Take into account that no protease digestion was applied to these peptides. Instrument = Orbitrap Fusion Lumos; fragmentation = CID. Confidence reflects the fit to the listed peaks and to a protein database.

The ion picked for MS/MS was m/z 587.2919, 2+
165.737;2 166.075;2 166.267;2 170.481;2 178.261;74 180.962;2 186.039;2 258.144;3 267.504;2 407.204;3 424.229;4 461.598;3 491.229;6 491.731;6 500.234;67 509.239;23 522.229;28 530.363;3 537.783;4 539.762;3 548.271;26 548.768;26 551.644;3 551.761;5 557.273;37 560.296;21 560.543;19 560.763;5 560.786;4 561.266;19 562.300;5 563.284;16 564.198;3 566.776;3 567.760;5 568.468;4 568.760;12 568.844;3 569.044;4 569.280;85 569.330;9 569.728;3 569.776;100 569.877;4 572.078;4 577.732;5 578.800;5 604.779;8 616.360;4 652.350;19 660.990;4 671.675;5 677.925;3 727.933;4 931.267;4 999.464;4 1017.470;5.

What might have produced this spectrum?
RYSDRFSSR
How sure: 90%

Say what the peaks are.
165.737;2 [none] 166.075;2 [none] 166.267;2 [none] 170.481;2 [none] 178.261;74 [none] 180.962;2 [none] 186.039;2 [none] 258.144;3 [none] 267.504;2 [none] 407.204;3 [b3] 424.229;4 [none] 461.598;3 [none] 491.229;6 [b8-H2O^2+] 491.731;6 [b8-H2O^2+ 13C] 500.234;67 [b8^2+] 509.239;23 [y8^2+] 522.229;28 [b4] 530.363;3 [none] 537.783;4 [none] 539.762;3 [none] 548.271;26 [none] 548.768;26 [none] 551.644;3 [none] 551.761;5 [none] 557.273;37 [none] 560.296;21 [none] 560.543;19 [none] 560.763;5 [none] 560.786;4 [none] 561.266;19 [none] 562.300;5 [none] 563.284;16 [none] 564.198;3 [none] 566.776;3 [none] 567.760;5 [none] 568.468;4 [none] 568.760;12 [none] 568.844;3 [none] 569.044;4 [none] 569.280;85 [none] 569.330;9 [none] 569.728;3 [none] 569.776;100 [none] 569.877;4 [none] 572.078;4 [none] 577.732;5 [none] 578.800;5 [none] 604.779;8 [none] 616.360;4 [none] 652.350;19 [y5] 660.990;4 [none] 671.675;5 [none] 677.925;3 [none] 727.933;4 [none] 931.267;4 [none] 999.464;4 [b8] 1017.470;5 [y8].

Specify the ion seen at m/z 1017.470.
The ion at m/z 1017.470 is y8, corresponding to the last 8 residues (YSDRFSSR), charge 1+.

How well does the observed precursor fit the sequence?
The calculated m/z comes out at 587.2916, for an error of +0.5 ppm.

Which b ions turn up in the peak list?
b3, b4 and b8.

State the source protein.
Serine/arginine-rich splicing factor 5 (SRSF5, Q13243), residues 84 to 92.